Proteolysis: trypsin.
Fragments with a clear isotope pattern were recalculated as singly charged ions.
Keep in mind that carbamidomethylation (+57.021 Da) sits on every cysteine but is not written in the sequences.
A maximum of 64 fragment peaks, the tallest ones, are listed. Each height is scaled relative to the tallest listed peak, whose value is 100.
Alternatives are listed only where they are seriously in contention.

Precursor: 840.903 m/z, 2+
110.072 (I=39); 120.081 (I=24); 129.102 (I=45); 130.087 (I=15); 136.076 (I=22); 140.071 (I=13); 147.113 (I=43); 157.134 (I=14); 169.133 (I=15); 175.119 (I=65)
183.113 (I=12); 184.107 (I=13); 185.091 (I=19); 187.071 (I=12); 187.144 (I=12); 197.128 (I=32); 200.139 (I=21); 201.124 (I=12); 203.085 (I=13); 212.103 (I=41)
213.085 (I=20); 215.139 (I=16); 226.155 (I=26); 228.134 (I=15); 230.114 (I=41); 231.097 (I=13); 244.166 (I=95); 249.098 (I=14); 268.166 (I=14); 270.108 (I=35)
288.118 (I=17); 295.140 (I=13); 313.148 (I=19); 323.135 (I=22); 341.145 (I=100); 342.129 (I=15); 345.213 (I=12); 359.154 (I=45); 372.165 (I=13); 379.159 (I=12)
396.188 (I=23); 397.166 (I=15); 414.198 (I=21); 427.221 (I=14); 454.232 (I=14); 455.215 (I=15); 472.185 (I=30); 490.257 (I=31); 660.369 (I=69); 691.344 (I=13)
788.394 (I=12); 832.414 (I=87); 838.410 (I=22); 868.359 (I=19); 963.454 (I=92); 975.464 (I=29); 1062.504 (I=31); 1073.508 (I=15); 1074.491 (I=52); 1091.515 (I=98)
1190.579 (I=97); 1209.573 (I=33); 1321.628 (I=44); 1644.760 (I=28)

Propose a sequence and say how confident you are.
- QTEIFSHFMTNTPK	0.98

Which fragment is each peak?
110.072: Imm-H | 120.081: Imm-F | 129.102: y1-H2O | 130.087: y1-NH3 | 147.113: y1 | 212.103: b2-H2O | 213.085: b2-NH3 | 226.155: y2-H2O | 230.114: b2 | 244.166: y2 | 295.140: int. NTP-H2O | 313.148: int. NTP | 341.145: b3-H2O | 342.129: b3-NH3 | 345.213: y3 | 359.154: b3 | 372.165: int. FSH | 414.198: int. TNTP | 454.232: b4-H2O | 455.215: b4-NH3 | 691.344: y6 | 838.410: y7 | 975.464: y8 | 1062.504: y9 | 1209.573: y10

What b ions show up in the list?
b2 and b3.